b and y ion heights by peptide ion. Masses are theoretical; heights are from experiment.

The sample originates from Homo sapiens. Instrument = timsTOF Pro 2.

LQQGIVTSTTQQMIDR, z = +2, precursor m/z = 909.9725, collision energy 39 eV
1180.563	100 <y10>
370.208	91 <b3>
639.382	78 <b6>
827.462	64 <b8>
1279.631	64 <y11>
891.435	57 <y7>
403.230	51 <y3>
427.230	50 <b4>
534.270	48 <y4>
540.314	48 <b5>
1577.795	42 <y14>
1029.557	40 <b10>
928.510	38 <b9>
992.483	36 <y8>
662.329	32 <y5>
1285.675	31 <b12>
1157.616	31 <b11>
1449.737	23 <y13>
790.388	20 <y6>
290.146	11 <y2>
1079.515	9 <y9>
740.430	8 <b7>

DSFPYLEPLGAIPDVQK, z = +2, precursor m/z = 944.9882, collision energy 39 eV
586.320	100 <y5>
1037.599	71 <y10>
447.187	63 <b4>
1539.842	52 <y14>
723.335	46 <b6>
350.135	45 <b3>
1190.573	39 <b11>
1279.726	38 <y12>
852.377	37 <b7>
1303.657	37 <b12>
374.240	36 <y3>
610.251	33 <b5>
827.462	30 <y8>
1442.789	27 <y13>
1166.642	26 <y11>
699.404	25 <y6>
275.171	16 <y2>
770.441	15 <y7>

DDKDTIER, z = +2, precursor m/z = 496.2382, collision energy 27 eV
633.320	100 <y5>
359.156	54 <b3>
575.231	54 <b5>
518.293	46 <y4>
304.162	44 <y2>
417.246	35 <y3>
817.357	35 <b7>
474.183	33 <b4>
876.442	20 <y7>
761.415	16 <y6>